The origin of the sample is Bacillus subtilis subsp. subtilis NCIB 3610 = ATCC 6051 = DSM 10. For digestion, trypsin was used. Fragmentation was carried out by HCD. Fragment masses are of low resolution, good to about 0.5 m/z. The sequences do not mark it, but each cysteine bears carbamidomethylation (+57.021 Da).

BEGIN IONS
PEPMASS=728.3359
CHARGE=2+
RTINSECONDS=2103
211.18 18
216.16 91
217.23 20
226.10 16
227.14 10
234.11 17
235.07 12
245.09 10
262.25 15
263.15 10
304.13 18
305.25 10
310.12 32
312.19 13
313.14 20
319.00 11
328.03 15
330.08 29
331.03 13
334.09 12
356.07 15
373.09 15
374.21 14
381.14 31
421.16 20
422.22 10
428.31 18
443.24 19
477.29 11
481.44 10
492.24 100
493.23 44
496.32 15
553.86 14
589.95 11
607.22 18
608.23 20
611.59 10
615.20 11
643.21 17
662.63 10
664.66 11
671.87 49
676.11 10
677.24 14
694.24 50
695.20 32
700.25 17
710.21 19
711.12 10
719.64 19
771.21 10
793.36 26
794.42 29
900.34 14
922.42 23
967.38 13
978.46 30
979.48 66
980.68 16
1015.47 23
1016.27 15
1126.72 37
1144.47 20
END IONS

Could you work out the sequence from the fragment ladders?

The precursor has m/z 728.3359 and charge 2+, which gives a neutral mass of 1454.657 Da.

Reading the y ions from the C-terminus, with water plus a proton (19.018) as the start:
y2 310.12: +291.10 = possibly C(+57.02) + M, or K/Q + Y
y3 381.14: +71.02 = A
y4 496.32: +115.18 = D
y5 643.21: +146.89 = F
y6 771.21: +128.00 = K/Q
y7 900.34: +129.13 = E
y8 1015.47: +115.13 = D
y9 1144.47: +129.00 = E
From the last y ion to the intact peptide (MH+): 311.19 = a stretch of undetermined residues

b-ion series, N-terminus onward, starting at 1.007 (a proton):
b2 211.18: +210.17 = possibly L/I + P
b3 312.19: +101.01 = T

Result: [gap 210.17]TEDE(K/Q)FDA[gap 291.10], incomplete where a mass is shown.

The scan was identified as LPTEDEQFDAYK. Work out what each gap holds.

210.17: LP, 210.137 by calculation
291.10: YK, 291.158 by calculation
Its calculated mass is 1454.657 Da, and the precursor gives 1454.657.

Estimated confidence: 99%
Fragment ions: 310.12 [y(2)], 381.14 [y(3)], 496.32 [y(4)], 643.21 [y(5)], 771.21 [y(6)], 900.34 [y(7)], 1015.47 [y(8)], 1144.47 [y(9)], 671.87 [y(11) 2+], 211.18 [b(2)], 312.19 [b(3)], 719.64 [precursor-H2O 2+], 1016.27 [y(8) isotope]